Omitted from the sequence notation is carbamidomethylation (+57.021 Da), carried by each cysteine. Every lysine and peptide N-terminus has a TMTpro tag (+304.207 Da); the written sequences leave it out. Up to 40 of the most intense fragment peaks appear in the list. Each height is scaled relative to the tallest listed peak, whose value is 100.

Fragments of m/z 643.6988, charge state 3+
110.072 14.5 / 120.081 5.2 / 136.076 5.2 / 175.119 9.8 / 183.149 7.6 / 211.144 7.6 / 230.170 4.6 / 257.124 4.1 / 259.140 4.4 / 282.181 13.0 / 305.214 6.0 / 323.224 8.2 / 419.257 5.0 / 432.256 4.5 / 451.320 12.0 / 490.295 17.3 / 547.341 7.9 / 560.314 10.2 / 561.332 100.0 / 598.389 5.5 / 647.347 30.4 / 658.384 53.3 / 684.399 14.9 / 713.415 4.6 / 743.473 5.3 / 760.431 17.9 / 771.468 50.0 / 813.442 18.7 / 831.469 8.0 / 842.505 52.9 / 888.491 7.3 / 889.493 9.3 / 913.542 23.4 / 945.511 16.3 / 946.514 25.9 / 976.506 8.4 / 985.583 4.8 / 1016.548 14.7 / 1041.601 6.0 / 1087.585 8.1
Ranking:
1. NAAPLAAAGGAISGAGVTR: very high, 99%
PTMs: only the fixed ones | Molecular formula: C76[13C]7H142N24[15N]2O26 | Theoretical neutral mass: 1928.0764 Da | Precursor error: -1.0 ppm | Explained intensity: 76% | Cleavages seen: 15 of 18 | Species: Python bivittatus | Observed mass: 1928.075 Da | Residues whose order the peaks leave open: G14-A15, G16-T18
Fragment annotation:
| m/z | ion |
|---|---|
| 175.119 | y1 |
| 183.149 | internal PL-CO |
| 211.144 | internal PL |
| 257.124 | internal AAGG |
| 259.140 | y2-NH3 |
| 282.181 | internal APL |
| 305.214 | whole tag |
| 419.257 | b1 |
| 432.256 | y4 |
| 490.295 | b2 |
| 560.314 | y6 |
| 561.332 | b3 |
| 647.347 | y7 |
| 658.384 | b4 |
| 743.473 | a5 |
| 760.431 | y8 |
| 771.468 | b5 |
| 831.469 | y9 |
| 842.505 | b6 |
| 888.491 | y10 |
| 913.542 | b7 |
| 945.511 | y11 |
| 1016.548 | y12 |
| 1041.601 | b9 |
| 1087.585 | y13 |

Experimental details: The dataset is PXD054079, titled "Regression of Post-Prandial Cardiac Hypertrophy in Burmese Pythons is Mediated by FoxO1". Species: Python bivittatus. Experimental condition: material: heart ventricle tissue; mixed: pooled feeding timepoints (TMT multiplex). The digesting enzyme was trypsin. MS instrument: Q Exactive HF-X. Processing: isotope clusters collapsed and converted to charge 1; other peaks left as measured.